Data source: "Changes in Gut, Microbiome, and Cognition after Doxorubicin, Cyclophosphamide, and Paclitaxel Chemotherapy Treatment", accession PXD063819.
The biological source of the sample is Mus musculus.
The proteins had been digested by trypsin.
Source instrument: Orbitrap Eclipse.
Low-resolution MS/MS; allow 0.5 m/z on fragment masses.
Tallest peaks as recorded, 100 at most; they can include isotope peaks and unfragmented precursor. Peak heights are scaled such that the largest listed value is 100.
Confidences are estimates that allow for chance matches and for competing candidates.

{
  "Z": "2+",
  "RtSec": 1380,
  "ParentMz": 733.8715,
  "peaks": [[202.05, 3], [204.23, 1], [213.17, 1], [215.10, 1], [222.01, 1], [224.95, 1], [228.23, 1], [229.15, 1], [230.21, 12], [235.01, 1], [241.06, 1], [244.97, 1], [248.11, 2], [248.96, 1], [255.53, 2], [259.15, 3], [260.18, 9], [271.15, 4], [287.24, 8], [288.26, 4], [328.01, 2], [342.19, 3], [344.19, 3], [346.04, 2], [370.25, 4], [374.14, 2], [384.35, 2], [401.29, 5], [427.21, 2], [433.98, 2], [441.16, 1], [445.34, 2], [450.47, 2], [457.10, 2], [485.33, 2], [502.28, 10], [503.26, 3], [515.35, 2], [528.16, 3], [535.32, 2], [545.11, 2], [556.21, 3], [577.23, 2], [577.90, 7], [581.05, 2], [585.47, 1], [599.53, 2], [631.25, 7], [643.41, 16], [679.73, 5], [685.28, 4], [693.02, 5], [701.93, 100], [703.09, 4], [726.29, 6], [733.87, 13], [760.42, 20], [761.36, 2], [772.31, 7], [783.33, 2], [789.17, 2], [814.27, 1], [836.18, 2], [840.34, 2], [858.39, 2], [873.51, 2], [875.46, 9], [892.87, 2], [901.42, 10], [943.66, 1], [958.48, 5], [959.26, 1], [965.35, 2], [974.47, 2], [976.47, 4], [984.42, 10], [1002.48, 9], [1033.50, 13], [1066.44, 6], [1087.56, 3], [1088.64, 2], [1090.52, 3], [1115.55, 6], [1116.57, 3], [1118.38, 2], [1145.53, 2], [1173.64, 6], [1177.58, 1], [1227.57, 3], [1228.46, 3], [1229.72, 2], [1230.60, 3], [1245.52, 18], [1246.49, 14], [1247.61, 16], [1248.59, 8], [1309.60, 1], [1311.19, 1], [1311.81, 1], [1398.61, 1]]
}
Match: (tmt)-GM(ox)GTDEETLIR, 0.99
Bond coverage: 7 of 10
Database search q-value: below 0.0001
Species: Mus musculus
Observed mass: 1465.728 Da
Ions assigned: 259.15 a1, 271.15 y2-NH3, 287.24 b1, 401.29 y3, 485.33 y4-NH3, 502.28 y4, 503.26 y4 isotope, 760.42 y6, 761.36 y6 isotope, 875.46 y7, 958.48 y8-H2O, 965.35 b7, 976.47 y8, 1033.50 y9, 1066.44 b8